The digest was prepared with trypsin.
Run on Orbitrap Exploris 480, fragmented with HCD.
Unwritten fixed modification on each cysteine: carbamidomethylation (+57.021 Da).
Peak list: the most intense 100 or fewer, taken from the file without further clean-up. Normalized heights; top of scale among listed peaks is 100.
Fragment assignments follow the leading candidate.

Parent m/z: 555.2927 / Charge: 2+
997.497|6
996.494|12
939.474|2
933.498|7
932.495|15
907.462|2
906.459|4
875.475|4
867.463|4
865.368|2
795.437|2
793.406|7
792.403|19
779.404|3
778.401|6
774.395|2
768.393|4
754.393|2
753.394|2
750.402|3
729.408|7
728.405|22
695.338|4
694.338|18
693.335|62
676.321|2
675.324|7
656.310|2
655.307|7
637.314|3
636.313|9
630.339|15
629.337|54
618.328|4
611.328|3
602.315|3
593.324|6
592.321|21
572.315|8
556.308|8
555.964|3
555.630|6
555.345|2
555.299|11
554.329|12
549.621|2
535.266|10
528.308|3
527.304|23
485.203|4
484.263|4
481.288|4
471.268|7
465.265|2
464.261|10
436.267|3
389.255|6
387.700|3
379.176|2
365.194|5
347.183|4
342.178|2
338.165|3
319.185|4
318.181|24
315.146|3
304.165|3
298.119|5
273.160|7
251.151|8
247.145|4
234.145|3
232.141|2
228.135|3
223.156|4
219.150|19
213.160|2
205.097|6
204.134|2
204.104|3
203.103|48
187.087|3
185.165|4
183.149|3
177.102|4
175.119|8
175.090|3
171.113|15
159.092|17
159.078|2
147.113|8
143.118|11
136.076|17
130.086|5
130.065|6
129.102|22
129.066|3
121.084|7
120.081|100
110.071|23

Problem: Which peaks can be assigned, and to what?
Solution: y1 at 175.12 | y2 at 232.14 | y3 at 379.18 | y5 at 535.27 | y6 at 636.31 | y7 at 693.34 | y8 at 792.40 | y9 at 939.47 | y10 at 996.49 | b2 at 171.11 | b3 at 318.18 | y5-CH4SO at 471.27 | y6-CH4SO at 572.32 | y7-CH4SO at 629.34 | y7-H2O at 675.32 | y7-H2O^2 at 338.17 | y8-CH4SO at 728.41 | y8-H2O at 774.40 | y8-H2O^2 at 387.70 | y9-CH4SO at 875.48 | y10-CH4SO at 932.50 | a2 at 143.12 | int(GFV) at 304.17 | imm. F at 120.08 | imm. F iso1 at 121.08 | b3 iso1 at 319.19 | y7-CH4SO iso1 at 630.34 | y6 iso1 at 637.31 | y7-H2O iso1 at 676.32 | y7 iso1 at 694.34 | y7 iso2 at 695.34 | y8-CH4SO iso1 at 729.41 | y8 iso1 at 793.41 | y10-CH4SO iso1 at 933.50 | y10 iso1 at 997.50

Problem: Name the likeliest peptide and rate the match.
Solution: IGFVGTGVM[Oxidation]GR, 99%

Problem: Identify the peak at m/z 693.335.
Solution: m/z 693.335 is y7: the last 7 residues (GTGVMGR), charge 1+.

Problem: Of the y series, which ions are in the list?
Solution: y1, y2, y3, y5, y6, y7, y8, y9 and y10.